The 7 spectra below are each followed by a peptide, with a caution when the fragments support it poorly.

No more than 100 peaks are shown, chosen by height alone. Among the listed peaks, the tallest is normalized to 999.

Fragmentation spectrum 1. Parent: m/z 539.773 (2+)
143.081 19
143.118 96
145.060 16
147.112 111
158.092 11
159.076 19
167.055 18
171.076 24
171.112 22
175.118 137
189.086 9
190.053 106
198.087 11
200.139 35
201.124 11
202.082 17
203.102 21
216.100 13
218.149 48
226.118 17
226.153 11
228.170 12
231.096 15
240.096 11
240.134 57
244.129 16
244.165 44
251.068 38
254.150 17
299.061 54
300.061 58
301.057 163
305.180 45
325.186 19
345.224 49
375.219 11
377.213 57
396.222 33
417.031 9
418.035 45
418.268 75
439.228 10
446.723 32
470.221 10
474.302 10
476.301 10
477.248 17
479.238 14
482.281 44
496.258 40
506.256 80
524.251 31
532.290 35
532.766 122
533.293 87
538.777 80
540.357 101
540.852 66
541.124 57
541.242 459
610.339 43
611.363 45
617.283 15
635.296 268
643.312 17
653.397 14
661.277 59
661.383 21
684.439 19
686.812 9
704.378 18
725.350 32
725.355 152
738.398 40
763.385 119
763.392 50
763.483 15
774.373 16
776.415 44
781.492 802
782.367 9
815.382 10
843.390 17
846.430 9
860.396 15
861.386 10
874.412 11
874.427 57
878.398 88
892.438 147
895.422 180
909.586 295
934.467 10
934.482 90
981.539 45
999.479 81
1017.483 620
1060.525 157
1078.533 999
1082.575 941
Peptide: SGGTDKDISAK
ID confidence: probable, 90%
Alternatives: none
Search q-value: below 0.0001
Labelled peaks: b2 (145.06) | y1 (147.11) | y2-H2O (200.14) | y2-NH3 (201.12) | b3 (202.08) | y2 (218.15) | y3 (305.18) | y4 (418.27) | y10++ (496.26) | y5 (533.29) | b7 (661.28) | y6 (661.38) | y7 (776.42) | b9-H2O (843.39) | b9 (861.39) | y9 (934.48) | prec (1078.53)

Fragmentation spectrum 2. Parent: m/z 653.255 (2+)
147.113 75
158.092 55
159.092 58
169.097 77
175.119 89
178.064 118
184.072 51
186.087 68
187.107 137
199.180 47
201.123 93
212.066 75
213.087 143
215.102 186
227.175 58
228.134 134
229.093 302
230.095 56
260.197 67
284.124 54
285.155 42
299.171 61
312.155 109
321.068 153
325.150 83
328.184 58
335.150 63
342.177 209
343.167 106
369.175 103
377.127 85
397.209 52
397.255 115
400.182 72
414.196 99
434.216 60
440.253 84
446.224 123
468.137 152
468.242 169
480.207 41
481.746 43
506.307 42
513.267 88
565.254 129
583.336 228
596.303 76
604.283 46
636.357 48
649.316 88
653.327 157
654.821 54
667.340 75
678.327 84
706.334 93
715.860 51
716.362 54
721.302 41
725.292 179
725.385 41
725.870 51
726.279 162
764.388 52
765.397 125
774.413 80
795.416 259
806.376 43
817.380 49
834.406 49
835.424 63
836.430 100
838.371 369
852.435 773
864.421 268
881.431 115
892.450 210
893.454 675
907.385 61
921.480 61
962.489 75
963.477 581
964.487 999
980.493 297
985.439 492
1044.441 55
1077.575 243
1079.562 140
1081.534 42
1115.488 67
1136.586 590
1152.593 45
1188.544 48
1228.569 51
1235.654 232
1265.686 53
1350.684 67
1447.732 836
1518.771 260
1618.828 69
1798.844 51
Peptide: C[Carbamidomethyl]C[Carbamidomethyl]FLC[Carbamidomethyl]MVC[Carbamidomethyl]R
ID confidence: probable, 90%
Alternatives: none
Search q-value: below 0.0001
Labelled peaks: y1-NH3 (158.09) | y1 (175.12) | b2 (321.07) | y2 (335.15) | y3 (434.22) | b3 (468.14) | y4 (565.25) | y5 (725.29) | y6 (838.37) | y7 (985.44)

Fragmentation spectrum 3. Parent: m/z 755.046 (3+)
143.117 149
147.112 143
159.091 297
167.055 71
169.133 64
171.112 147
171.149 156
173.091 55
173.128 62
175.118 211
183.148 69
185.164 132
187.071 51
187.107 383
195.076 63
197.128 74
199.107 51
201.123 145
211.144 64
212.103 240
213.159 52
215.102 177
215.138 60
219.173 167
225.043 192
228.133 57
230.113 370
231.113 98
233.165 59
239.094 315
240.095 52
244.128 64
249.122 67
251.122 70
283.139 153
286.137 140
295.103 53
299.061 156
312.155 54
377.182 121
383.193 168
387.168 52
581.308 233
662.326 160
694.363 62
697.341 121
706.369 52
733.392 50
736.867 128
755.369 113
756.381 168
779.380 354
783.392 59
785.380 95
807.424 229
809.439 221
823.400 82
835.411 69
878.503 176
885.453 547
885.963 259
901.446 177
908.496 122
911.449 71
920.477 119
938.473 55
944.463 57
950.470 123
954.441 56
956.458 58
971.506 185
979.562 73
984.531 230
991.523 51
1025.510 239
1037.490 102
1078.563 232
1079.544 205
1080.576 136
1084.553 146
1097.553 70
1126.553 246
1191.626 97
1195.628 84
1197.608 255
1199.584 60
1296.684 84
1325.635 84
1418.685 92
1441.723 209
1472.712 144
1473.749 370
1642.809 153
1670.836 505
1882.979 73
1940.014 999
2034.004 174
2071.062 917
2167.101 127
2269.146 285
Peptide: TQFLMAVFQATSQIQQHER
ID confidence: secure, 99%
Alternatives: none
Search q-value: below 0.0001
Labelled peaks: y1 (175.12) | b2-H2O (212.10) | b2 (230.11) | b3 (377.18) | y5 (697.34) | y12++ (736.87) | b8-H2O (920.48) | b8 (938.47) | y8 (1025.51) | y9 (1126.55) | y10 (1197.61) | b12 (1325.64) | y12 (1472.71) | y14 (1642.81) | y17 (2034.00)

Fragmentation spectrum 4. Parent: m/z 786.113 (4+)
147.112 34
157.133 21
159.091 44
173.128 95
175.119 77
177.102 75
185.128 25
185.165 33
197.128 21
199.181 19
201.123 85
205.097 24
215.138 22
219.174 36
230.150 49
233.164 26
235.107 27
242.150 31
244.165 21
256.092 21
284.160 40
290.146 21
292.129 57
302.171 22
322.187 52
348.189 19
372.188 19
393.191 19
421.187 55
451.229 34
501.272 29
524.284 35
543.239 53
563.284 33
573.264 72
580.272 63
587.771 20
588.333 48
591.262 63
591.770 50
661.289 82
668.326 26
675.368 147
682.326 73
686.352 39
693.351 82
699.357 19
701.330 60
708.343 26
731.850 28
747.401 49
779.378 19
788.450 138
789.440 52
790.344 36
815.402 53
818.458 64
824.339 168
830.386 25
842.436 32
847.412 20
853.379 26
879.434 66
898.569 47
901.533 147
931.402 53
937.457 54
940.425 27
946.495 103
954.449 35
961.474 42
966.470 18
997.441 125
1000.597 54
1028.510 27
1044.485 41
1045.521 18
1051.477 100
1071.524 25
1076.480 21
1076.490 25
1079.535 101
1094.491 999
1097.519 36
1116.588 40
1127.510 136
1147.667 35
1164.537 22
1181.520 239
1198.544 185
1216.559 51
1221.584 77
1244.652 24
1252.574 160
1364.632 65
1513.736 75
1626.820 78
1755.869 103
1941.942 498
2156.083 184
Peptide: GFSFIMFTSAGSEGTGQALASPGSC[Carbamidomethyl]LEEFR
ID confidence: secure, 98%
Alternatives: none
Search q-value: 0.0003
Labelled peaks: y1 (175.12) | a2 (177.10) | b2 (205.10) | b3 (292.13) | y2 (322.19) | internal SFI (348.19) | b4-H2O (421.19) | y3 (451.23) | y4 (580.27) | y10++ (591.26) | y5 (693.35) | b7 (830.39) | y6 (853.38) | y7 (940.43) | y8 (997.44) | y9-H2O (1076.48) | y9 (1094.49) | y10 (1181.52) | y11 (1252.57)

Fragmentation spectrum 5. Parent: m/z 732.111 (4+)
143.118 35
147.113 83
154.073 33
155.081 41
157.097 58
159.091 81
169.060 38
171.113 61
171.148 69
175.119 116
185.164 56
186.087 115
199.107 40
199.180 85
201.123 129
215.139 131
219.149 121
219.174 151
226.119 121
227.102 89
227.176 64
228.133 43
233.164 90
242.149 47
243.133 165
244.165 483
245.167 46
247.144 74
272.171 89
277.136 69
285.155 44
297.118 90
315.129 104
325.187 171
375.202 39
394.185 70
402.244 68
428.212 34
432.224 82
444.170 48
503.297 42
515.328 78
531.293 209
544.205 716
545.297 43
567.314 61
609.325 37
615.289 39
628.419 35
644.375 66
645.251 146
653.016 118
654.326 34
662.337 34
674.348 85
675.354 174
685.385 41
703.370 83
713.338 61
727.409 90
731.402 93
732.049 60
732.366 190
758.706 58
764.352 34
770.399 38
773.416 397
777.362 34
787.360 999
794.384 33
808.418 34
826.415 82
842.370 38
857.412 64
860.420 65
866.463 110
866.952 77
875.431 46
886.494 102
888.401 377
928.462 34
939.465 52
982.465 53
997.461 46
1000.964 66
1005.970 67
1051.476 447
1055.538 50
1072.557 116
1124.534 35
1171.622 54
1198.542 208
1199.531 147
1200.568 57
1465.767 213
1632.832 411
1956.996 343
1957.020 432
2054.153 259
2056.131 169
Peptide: VFQGVLELEGVEGQELFYTPEMADPK
ID confidence: secure, 99%
Alternatives: none
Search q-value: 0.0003
Labelled peaks: y1 (147.11) | a2 (219.15) | y2 (244.17) | y2 M+1 (245.17) | b2 (247.14) | internal QGV (285.16) | internal EGQ-H2O (297.12) | internal EGQ (315.13) | b3 (375.20) | y7++ (394.19) | internal GQEL (428.21) | b4 (432.22) | internal EGQE (444.17) | a5 (503.30) | b5 (531.29) | internal PEMAD (544.21) | b6 (644.38) | b7 (773.42) | y7 (787.36) | b8 (886.49) | y8 (888.40) | y9 (1051.48) | b10-NH3 (1055.54) | b10 (1072.56) | b11 (1171.62) | y10 (1198.54)

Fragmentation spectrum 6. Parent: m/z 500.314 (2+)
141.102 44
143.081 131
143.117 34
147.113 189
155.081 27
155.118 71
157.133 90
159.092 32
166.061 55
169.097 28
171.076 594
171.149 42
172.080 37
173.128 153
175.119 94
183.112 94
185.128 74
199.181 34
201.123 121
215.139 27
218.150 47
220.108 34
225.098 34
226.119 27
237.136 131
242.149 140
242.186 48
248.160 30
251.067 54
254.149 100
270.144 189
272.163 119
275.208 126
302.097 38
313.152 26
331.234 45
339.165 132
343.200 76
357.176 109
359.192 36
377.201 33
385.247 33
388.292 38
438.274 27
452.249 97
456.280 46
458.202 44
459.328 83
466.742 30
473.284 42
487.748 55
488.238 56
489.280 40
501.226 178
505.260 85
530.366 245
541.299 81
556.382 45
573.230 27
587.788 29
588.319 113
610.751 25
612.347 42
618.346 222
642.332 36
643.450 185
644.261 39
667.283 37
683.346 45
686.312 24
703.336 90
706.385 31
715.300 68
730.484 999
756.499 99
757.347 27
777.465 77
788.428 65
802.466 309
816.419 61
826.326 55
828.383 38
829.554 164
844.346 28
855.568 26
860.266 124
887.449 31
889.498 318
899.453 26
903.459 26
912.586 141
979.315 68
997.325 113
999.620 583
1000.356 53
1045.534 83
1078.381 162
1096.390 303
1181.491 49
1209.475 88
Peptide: LNEAIKLAK
ID confidence: probable, 85%
Alternatives: none
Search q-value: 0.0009
Labelled peaks: y1 (147.11) | y2-NH3 (201.12) | y2 (218.15) | y3 (331.23) | b3-H2O (339.17) | b3 (357.18) | y4 (459.33) | b5 (541.30) | y6 (643.45) | prec (999.62)

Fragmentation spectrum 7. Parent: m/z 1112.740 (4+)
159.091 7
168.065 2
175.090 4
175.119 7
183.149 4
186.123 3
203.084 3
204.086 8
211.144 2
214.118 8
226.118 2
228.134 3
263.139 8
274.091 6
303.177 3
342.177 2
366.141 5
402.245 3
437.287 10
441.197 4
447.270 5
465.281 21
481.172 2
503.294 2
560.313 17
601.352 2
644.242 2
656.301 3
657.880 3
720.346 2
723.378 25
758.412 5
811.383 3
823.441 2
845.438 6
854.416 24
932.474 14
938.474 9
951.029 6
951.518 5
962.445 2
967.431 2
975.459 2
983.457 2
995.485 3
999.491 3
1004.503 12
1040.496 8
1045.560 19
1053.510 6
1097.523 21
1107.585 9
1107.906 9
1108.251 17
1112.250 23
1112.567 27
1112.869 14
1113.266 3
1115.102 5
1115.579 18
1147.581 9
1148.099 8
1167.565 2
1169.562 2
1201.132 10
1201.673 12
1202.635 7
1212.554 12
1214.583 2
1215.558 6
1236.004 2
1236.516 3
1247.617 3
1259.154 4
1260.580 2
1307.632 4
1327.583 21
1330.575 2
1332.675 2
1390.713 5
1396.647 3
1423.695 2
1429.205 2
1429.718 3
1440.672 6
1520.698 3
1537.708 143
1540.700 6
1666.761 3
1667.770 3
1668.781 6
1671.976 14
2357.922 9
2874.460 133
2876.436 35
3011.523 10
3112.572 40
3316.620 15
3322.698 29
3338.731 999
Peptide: AMYDYSAQDEDEVSFRDGDYIVNVQPIDDGWMYGTVQR
ID confidence: uncertain, 60%
Alternatives: none
Labelled peaks: imm W (159.09) | a2 (175.09) | y1 (175.12) | b2 (203.08) | y2 (303.18) | y3 (402.25) | b4 (481.17) | y4 (503.29) | y5 (560.31) | b5 (644.24) | y6 (723.38) | y7 (854.42) | y8 (1040.50) | y9 (1097.52) | y10 (1212.55) | b21++ (1236.00) | b21++ M+1 (1236.52) | y11 (1327.58) | y12 (1440.67) | y13-NH3 (1520.70) | y13 (1537.71) | b20 (2357.92)

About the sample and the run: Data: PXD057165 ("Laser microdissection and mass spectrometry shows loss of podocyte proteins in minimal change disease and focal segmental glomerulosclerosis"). The sample comes from Homo sapiens. Observational proteomic study comparing podocyte proteins in laser-microdissected glomeruli from kidney biopsies of adults with minimal change disease and primary focal segmental glomerulosclerosis against membranous nephropathy (proteinuric control) and time-zero kidney transplant biopsies (nonproteinuric control). Each case was processed and analysed separately by label-free LC-MS/MS. Conditions of this sample: material: kidney glomeruli (laser-microdissected, FFPE biopsy); clinical group: membranous nephropathy. For digestion, trypsin was used. The peptides were measured on Q Exactive.